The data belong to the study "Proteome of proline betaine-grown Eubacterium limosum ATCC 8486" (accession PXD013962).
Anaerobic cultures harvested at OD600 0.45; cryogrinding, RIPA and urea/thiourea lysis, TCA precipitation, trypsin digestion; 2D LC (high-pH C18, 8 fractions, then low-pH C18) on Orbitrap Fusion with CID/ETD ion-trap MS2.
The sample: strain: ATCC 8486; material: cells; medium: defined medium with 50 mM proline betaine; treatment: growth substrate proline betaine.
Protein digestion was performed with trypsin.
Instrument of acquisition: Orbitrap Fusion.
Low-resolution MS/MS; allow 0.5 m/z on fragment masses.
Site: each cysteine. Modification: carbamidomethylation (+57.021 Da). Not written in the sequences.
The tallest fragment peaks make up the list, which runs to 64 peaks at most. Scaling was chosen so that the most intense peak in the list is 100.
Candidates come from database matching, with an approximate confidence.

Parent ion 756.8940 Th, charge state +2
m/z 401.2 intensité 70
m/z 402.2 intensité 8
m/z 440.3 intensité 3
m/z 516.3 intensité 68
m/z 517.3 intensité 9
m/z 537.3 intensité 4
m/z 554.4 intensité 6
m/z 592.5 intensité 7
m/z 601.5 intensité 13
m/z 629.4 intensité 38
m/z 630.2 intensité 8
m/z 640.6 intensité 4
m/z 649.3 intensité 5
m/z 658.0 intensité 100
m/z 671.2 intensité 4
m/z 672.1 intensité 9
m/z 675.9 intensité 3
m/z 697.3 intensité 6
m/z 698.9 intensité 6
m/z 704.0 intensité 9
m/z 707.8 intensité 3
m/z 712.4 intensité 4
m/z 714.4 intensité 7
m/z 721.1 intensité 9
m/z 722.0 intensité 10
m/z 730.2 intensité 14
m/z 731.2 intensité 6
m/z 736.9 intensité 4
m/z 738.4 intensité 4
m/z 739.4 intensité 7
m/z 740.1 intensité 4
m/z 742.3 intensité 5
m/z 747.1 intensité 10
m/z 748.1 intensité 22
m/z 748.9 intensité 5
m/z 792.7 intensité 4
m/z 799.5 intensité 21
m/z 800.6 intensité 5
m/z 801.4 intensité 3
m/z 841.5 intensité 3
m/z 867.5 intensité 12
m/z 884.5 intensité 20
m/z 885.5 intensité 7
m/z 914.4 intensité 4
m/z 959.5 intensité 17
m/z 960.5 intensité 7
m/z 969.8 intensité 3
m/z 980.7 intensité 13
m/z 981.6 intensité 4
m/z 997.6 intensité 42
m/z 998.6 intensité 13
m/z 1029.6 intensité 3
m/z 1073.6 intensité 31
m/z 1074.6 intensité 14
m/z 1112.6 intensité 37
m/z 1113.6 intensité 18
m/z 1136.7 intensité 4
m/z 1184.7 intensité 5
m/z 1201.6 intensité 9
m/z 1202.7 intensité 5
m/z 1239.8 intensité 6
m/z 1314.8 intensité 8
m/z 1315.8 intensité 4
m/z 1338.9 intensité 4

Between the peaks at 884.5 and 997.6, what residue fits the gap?
Here the gap is 113.1, a match for leucine or isoleucine (L/I) with its residue mass of 113.1.

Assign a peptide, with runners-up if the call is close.
VVLQNCGIIDPER
Match confidence: very high

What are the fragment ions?
401.2 → y3
402.2 → y3 iso1
440.3 → b4
516.3 → y4
517.3 → y4 iso1
554.4 → b5
601.5 → y10^2+
629.4 → y5
630.2 → y5 iso1
658.0 → y11^2+
697.3 → b6-17
714.4 → b6
748.1 → precursor-18^2+
799.5 → y7
800.6 → y7 iso1
867.5 → b8-17
884.5 → b8
885.5 → b8 iso1
959.5 → y8
960.5 → y8 iso1
997.6 → b9
998.6 → b9 iso1
1073.6 → y9
1074.6 → y9 iso1
1112.6 → b10
1113.6 → b10 iso1
1201.6 → y10
1202.7 → y10 iso1
1314.8 → y11
1315.8 → y11 iso1
1338.9 → b12

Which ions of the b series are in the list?
b4, b5, b6, b8, b9, b10 and b12.

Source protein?
NADH-quinone oxidoreductase subunit NuoF (PTZ04_05915, A0ABT5ULK6), residues 107 to 119; number of other genes with the same peptide: 2.